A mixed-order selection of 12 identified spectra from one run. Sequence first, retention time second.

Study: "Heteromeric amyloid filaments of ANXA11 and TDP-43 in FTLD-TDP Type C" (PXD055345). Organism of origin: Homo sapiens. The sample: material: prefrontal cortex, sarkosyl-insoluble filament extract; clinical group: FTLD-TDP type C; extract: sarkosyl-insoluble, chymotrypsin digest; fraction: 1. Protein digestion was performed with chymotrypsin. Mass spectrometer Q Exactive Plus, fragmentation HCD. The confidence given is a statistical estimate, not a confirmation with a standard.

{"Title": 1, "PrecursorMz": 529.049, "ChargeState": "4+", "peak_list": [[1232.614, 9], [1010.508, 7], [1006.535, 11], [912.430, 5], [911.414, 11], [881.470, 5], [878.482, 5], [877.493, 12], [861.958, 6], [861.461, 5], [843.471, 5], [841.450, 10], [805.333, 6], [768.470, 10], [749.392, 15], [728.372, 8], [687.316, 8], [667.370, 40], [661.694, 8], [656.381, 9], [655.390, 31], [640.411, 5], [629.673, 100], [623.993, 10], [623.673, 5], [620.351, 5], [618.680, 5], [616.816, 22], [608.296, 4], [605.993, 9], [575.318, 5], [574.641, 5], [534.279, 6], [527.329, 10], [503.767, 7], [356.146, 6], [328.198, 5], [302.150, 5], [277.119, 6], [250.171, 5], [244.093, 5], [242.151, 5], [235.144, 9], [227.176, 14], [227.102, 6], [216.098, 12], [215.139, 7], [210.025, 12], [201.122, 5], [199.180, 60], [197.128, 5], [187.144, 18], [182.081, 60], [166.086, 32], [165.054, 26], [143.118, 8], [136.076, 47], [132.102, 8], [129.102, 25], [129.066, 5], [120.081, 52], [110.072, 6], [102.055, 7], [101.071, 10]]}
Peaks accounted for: 166.086 is y1; 620.351 is y5; 749.392 is y6; 877.493 is y7; 1006.535 is y8; 503.767 is y8++; 1232.614 is y10; 616.816 is y10++; 605.993 is y15+++; 629.673 is y16+++; 667.370 is y17+++; 227.176 is b2; 640.411 is b6; 277.119 is y2-NH3; 608.296 is y10-NH3++; 728.372 is y12-H2O++; 199.180 is a2; 201.122 is SI internal; 227.102 is PE internal; 242.151 is IQ internal; 356.146 is PEE internal; 527.329 is KERI internal; 101.071 is immonium Q; 102.055 is immonium E; 120.081 is immonium F
Rank 1: LLAVRSIQPEEKERIGQF - 99%
RT (min): 75.0

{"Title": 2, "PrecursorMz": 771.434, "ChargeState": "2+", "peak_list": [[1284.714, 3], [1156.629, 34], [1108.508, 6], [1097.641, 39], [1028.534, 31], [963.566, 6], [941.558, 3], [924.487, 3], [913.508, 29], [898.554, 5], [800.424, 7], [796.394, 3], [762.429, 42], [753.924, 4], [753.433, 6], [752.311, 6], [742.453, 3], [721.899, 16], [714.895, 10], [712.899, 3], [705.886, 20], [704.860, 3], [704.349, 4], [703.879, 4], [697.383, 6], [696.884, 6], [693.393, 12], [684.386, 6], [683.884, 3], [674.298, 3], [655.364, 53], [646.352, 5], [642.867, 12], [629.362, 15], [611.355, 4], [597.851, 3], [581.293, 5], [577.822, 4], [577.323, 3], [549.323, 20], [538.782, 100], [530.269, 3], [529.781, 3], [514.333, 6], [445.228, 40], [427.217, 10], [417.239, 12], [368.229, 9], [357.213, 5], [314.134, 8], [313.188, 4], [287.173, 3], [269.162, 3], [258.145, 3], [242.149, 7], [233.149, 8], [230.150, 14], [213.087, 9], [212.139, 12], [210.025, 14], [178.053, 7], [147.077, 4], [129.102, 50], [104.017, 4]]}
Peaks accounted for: 233.149 is y2; 445.228 is y4; 800.424 is y7; 913.508 is y8; 1028.534 is y9; 1156.629 is y10; 1284.714 is y11; 642.867 is y11++; 693.393 is y12++; 721.899 is y13++; 258.145 is b3; 514.333 is b5; 629.362 is b6; 742.453 is b7; 898.554 is b8; 1097.641 is b10; 549.323 is b10++; 597.851 is b11++; 655.364 is b12++; 705.886 is b13++; 427.217 is y4-H2O; 684.386 is y12-H2O++; 712.899 is y13-H2O++; 368.229 is b4-H2O; 611.355 is b6-H2O; 646.352 is b12-H2O++; 696.884 is b13-H2O++; 129.102 is a2; 230.150 is a3; 762.429 is parent-H2O++; 213.087 is PD internal; 269.162 is GTK-H2O internal; 287.173 is GTK internal; 314.134 is PDT internal; 357.213 is KDL internal; 697.383 is b13-H2O++ M+1
Rank 1: VGTKKDLRAQPDTL - 99%
RT (min): 27.7

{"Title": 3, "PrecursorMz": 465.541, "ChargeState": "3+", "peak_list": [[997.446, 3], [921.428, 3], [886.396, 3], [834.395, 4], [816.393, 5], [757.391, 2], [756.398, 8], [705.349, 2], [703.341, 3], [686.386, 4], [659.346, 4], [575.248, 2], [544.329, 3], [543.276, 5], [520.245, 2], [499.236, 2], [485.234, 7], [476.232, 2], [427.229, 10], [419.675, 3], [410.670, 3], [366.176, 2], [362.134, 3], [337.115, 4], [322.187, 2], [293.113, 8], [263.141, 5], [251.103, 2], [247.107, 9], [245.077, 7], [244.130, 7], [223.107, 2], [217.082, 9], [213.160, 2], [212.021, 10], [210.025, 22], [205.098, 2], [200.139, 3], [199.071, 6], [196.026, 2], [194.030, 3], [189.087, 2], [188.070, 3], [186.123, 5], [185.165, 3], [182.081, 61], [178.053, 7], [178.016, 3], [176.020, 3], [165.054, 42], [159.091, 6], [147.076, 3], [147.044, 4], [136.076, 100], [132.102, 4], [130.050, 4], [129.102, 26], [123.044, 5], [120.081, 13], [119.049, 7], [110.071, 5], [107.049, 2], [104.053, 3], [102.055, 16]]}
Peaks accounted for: 182.081 is y1; 186.123 is b2; 705.349 is b6; 834.395 is b7; 997.446 is b8; 499.236 is b8++; 293.113 is y2-H2O; 816.393 is b7-H2O; 102.055 is immonium E; 120.081 is immonium F; 136.076 is immonium Y
Rank 1: GKKFEDEYSEY - 99%
RT (min): 36.6

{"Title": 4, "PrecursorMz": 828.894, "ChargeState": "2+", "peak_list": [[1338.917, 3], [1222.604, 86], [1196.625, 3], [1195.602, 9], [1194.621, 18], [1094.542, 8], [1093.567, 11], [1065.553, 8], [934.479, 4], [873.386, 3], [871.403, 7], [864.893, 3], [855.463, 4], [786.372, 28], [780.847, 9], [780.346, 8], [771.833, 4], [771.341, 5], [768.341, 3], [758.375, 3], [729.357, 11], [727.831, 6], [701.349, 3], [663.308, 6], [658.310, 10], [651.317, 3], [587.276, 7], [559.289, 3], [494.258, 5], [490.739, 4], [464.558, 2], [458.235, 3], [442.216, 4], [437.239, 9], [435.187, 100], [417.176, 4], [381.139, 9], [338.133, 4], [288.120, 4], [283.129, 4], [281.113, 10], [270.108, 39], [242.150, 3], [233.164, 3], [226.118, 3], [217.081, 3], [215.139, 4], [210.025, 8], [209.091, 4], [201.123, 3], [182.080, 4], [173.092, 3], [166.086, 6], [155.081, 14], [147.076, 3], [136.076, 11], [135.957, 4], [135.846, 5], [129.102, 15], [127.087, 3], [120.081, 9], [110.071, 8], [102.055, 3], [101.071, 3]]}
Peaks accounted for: 166.086 is y1; 281.113 is y2; 338.133 is y3; 435.187 is y4; 458.235 is b4; 587.276 is b5; 658.310 is b6; 729.357 is b7; 786.372 is b8; 442.216 is b9++; 490.739 is b10++; 1093.567 is b11; 1222.604 is b12; 417.176 is y4-H2O; 758.375 is a8; 127.087 is GP-CO internal; 155.081 is GP internal; 226.118 is AGP internal; 270.108 is PGD internal; 437.239 is PPLE internal; 494.258 is PLEPG internal; 102.055 is immonium E; 120.081 is immonium F
Rank 1: RTEAEAAGPPLEPGDF - 99%
RT (min): 77.4

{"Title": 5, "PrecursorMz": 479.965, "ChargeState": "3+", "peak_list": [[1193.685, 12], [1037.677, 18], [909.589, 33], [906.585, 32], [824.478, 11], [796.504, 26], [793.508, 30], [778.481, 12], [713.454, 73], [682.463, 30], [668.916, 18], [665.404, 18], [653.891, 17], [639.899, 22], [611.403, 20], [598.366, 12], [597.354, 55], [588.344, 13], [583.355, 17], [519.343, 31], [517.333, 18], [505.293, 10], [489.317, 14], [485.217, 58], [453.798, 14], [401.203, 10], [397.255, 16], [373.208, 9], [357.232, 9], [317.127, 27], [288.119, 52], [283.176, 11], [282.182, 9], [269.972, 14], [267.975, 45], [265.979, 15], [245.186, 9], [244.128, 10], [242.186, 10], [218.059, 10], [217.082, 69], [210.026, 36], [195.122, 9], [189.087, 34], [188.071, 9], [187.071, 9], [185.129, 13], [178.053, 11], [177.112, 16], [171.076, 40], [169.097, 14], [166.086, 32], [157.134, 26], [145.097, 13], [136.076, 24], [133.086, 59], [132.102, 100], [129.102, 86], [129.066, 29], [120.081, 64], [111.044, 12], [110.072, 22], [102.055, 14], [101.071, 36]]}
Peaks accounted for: 132.102 is y1; 245.186 is y2; 682.463 is y6; 796.504 is y7; 909.589 is y8; 1037.677 is y9; 519.343 is y9++; 611.403 is y11++; 668.916 is y12++; 217.082 is b2; 288.119 is b3; 401.203 is b4; 505.293 is b9++; 597.354 is b11++; 653.891 is b12++; 588.344 is b11-H2O++; 189.087 is a2; 373.208 is a4
Rank 1: TDAIKLNPRLAIL - 99%
RT (min): 92.0

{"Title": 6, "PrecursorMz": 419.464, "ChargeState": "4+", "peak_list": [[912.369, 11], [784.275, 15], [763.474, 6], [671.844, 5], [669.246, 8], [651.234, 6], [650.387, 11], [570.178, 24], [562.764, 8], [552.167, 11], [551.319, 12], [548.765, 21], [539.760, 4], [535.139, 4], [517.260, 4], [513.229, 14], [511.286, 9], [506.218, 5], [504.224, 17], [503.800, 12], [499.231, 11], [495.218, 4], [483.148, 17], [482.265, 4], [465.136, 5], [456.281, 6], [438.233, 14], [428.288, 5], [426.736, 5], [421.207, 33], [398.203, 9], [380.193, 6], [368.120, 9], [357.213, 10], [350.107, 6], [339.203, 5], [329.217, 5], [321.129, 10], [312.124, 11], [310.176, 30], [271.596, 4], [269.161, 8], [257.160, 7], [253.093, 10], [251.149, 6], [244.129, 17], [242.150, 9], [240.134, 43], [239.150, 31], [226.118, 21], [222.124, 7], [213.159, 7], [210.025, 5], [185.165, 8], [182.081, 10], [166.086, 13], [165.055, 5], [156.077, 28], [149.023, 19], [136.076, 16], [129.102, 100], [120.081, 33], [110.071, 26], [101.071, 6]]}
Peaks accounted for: 182.081 is y1; 310.176 is y2; 438.233 is y3; 551.319 is y4; 650.387 is y5; 763.474 is y6; 503.800 is y8++; 482.265 is y12+++; 368.120 is b3; 483.148 is b4; 570.178 is b5; 669.246 is b6; 784.275 is b7; 912.369 is b8; 513.229 is b9++; 562.764 is b10++; 421.207 is y3-NH3; 350.107 is b3-H2O; 465.136 is b4-H2O; 552.167 is b5-H2O; 651.234 is b6-H2O; 504.224 is b9-H2O++; 357.213 is DKI internal; 456.281 is VDKI internal; 101.071 is immonium Q; 110.071 is immonium H; 136.076 is immonium Y
Rank 1: DDHDSVDKIVIQKY - 99%
RT (min): 57.7

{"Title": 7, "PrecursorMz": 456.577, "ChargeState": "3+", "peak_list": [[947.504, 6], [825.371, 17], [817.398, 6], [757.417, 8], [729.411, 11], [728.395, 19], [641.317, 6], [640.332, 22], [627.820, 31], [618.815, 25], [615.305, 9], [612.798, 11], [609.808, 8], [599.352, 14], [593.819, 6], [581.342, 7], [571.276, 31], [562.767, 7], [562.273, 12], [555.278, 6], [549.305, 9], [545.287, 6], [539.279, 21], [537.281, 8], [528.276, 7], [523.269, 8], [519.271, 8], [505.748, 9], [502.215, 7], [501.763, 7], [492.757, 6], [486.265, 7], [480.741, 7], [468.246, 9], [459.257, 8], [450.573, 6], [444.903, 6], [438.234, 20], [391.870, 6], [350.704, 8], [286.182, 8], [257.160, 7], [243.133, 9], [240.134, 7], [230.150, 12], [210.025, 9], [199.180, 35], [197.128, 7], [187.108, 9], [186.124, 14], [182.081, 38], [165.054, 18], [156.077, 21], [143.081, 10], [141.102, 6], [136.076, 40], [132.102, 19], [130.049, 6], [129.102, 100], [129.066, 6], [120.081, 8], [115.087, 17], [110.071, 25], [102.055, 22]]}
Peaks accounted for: 182.081 is y1; 438.234 is y4; 539.279 is y5; 640.332 is y6; 571.276 is y10++; 627.820 is y11++; 599.352 is b5; 728.395 is b6; 593.819 is b11++; 562.273 is y10-H2O++; 562.767 is y10-NH3++; 618.815 is y11-H2O++; 581.342 is b5-H2O; 549.305 is b10-H2O++; 199.180 is a2; 450.573 is parent-H2O+++; 257.160 is KGA internal; 486.265 is IRES internal; 102.055 is immonium E; 136.076 is immonium Y
Rank 1: LIRESETTKGAY - 99%
RT (min): 24.5

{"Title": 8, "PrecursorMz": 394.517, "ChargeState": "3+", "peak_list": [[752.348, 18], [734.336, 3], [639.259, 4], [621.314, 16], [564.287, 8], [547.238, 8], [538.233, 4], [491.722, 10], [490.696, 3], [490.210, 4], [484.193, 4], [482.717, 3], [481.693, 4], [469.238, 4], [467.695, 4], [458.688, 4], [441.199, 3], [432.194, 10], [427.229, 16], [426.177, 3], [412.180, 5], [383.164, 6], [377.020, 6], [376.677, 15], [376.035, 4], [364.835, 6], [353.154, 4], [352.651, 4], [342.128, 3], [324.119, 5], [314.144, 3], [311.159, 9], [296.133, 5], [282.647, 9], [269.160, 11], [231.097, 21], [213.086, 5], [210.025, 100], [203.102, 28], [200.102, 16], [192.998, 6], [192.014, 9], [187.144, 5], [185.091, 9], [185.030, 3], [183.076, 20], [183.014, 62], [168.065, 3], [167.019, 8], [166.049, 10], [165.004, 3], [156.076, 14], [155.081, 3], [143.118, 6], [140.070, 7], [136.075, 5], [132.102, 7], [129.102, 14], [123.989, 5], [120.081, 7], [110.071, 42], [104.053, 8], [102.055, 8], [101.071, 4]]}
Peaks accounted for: 132.102 is y1; 269.160 is y2; 427.229 is y4; 564.287 is y5; 282.647 is y5++; 621.314 is y6; 311.159 is y6++; 752.348 is y7; 376.677 is y7++; 441.199 is y8++; 491.722 is y9++; 200.102 is b2; 734.336 is y7-H2O; 432.194 is y8-H2O++; 482.717 is y9-H2O++; 547.238 is y10-NH3++; 183.076 is b2-NH3; 412.180 is b4-H2O; 296.133 is HGT internal; 353.154 is GHGT internal; 101.071 is immonium Q; 102.055 is immonium E; 104.053 is immonium M; 110.071 is immonium H
Rank 1: AQTEMGHGTHL - 99%
RT (min): 22.1

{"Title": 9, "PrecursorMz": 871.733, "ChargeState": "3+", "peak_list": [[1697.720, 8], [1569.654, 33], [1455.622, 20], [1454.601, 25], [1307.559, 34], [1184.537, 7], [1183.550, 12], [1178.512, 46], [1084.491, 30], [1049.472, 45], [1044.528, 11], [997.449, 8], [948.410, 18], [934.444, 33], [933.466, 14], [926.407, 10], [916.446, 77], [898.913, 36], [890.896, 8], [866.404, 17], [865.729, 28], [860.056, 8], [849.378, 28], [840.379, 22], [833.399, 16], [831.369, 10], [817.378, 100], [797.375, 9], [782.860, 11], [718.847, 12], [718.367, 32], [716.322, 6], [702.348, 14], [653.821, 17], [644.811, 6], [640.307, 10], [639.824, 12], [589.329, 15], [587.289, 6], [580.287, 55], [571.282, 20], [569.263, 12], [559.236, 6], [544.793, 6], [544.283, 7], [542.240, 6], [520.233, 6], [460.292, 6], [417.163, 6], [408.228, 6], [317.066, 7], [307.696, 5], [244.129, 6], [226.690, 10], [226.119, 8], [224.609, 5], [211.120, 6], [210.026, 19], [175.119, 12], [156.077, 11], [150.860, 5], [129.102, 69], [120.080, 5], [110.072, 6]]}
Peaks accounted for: 175.119 is y1; 460.292 is y4; 589.329 is y5; 718.367 is y6; 833.399 is y7; 934.444 is y8; 1049.472 is y9; 1178.512 is y10; 1307.559 is y11; 1569.654 is y13; 849.378 is y14++; 898.913 is y15++; 544.283 is b5; 702.348 is b7; 817.378 is b8; 916.446 is b9; 1044.528 is b10; 580.287 is b11++; 653.821 is b12++; 782.860 is b14++; 840.379 is b15++; 890.896 is b16++; 948.410 is b17++; 1184.537 is y21-H2O++; 211.120 is b2-NH3; 571.282 is b11-H2O++; 644.811 is b12-H2O++; 831.369 is b15-H2O++; 865.729 is parent-H2O+++; 244.129 is KD internal; 120.080 is immonium F
Rank 1: ARQSTSADVKDFEEDTDEEATLR - 99%
RT (min): 62.4

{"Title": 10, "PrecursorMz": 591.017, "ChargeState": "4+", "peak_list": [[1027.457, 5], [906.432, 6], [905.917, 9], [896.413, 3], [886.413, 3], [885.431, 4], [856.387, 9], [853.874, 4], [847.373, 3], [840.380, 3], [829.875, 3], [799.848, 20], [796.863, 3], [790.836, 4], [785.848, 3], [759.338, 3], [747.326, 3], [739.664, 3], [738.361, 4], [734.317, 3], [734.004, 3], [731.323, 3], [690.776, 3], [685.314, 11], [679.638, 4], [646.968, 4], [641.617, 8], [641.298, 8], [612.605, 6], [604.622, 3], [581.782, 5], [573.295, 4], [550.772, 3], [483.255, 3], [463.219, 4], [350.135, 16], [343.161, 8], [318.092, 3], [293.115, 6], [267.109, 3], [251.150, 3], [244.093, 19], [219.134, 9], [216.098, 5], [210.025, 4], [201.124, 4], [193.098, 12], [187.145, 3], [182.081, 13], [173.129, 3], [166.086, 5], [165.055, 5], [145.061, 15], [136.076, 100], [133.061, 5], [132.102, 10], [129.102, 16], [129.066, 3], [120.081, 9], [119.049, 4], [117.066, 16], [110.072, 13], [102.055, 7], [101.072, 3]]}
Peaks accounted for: 132.102 is y1; 219.134 is y2; 886.413 is y7; 731.323 is y12++; 799.848 is y13++; 856.387 is y14++; 905.917 is y15++; 646.968 is y16+++; 1027.457 is y17++; 685.314 is y17+++; 739.664 is y18+++; 145.061 is b2; 201.124 is y2-H2O; 790.836 is y13-H2O++; 847.373 is y14-H2O++; 117.066 is a2; 216.098 is TN internal; 244.093 is DQ internal; 251.150 is LH internal; 267.109 is HE internal; 343.161 is DQV internal; 101.072 is immonium Q; 102.055 is immonium E; 110.072 is immonium H; 136.076 is immonium Y
Rank 1: SGYDQVLHEDETTNRMHESL - 99%
RT (min): 58.0

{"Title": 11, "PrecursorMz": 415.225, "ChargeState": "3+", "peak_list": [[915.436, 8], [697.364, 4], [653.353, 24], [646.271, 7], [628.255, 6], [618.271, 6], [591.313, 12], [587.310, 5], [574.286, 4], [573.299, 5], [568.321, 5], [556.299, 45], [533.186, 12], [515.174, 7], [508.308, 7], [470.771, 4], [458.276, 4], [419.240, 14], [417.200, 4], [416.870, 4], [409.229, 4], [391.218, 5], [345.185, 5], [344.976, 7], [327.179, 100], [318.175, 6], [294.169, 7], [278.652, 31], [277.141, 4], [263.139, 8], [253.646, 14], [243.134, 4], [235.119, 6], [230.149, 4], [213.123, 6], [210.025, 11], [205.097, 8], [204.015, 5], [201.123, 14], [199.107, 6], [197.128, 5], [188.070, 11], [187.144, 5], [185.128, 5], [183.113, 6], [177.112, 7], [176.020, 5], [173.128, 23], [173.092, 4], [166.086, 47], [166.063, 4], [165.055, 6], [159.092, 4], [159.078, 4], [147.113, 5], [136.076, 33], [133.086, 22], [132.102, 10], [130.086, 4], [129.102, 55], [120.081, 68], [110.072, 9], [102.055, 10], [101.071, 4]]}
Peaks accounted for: 166.086 is y1; 263.139 is y2; 419.240 is y3; 556.299 is y4; 278.652 is y4++; 653.353 is y5; 327.179 is y5++; 230.149 is b2; 591.313 is b5; 213.123 is b2-NH3; 458.276 is b4-H2O; 573.299 is b5-H2O; 574.286 is b5-NH3; 173.128 is TV-CO internal; 183.113 is TV-H2O internal; 201.123 is TV internal; 235.119 is PH internal; 294.169 is HR internal; 391.218 is PHR internal; 110.072 is immonium H; 120.081 is immonium F
Rank 1: KTVFDPHRPF - 99%
RT (min): 52.1

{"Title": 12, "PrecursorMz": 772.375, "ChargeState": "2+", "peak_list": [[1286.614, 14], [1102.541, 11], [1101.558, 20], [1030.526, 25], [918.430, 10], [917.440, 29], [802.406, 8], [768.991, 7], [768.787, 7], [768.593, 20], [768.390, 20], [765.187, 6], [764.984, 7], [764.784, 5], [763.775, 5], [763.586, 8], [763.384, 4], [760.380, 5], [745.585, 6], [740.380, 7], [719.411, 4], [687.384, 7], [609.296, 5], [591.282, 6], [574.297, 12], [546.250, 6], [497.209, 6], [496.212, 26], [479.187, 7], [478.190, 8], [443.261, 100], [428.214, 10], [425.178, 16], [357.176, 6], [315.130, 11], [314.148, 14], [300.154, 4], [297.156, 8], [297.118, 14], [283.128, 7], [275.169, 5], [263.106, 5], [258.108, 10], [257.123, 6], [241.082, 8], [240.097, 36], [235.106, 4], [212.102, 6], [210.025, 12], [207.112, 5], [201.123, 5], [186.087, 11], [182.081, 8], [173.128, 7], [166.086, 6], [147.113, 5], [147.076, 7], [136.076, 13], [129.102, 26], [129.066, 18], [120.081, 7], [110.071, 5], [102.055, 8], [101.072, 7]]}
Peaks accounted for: 147.113 is y1; 275.169 is y2; 443.261 is y4; 574.297 is y5; 687.384 is y6; 802.406 is y7; 917.440 is y8; 1030.526 is y9; 1101.558 is y10; 258.108 is b2; 315.130 is b3; 129.102 is y1-H2O; 240.097 is b2-H2O; 241.082 is b2-NH3; 297.118 is b3-H2O; 425.178 is b4-H2O; 496.212 is b5-H2O; 609.296 is b6-H2O; 102.055 is a1; 186.087 is QG internal; 257.123 is GQA internal; 297.156 is PAQ internal; 300.154 is AID internal; 314.148 is QGQ internal; 428.214 is QAID internal; 101.072 is immonium Q
Rank 1: EQGQAIDDLMPAQK - 99%
RT (min): 66.1